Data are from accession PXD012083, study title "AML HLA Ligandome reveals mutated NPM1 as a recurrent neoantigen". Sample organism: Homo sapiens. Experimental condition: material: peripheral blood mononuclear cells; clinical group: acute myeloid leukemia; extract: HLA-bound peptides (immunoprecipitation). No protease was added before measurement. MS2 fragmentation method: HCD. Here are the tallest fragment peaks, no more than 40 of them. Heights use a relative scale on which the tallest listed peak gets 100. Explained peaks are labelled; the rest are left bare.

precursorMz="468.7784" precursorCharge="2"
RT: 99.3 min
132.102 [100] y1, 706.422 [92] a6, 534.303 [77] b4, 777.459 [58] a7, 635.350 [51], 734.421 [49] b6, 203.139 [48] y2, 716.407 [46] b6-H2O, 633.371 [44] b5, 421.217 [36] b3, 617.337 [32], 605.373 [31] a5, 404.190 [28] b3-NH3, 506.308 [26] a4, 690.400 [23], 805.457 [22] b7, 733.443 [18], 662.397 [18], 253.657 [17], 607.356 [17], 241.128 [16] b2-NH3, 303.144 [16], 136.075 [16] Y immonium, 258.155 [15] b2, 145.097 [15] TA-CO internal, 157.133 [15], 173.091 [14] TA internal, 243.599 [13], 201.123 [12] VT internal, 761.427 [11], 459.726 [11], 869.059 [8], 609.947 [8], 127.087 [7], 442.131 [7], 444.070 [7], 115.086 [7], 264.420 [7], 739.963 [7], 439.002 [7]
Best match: TRYLVTAL
Posterior probability: 80%
Also possible: YRTLTVAL (confidence 15%)
Precursor neutral mass: 935.542 Da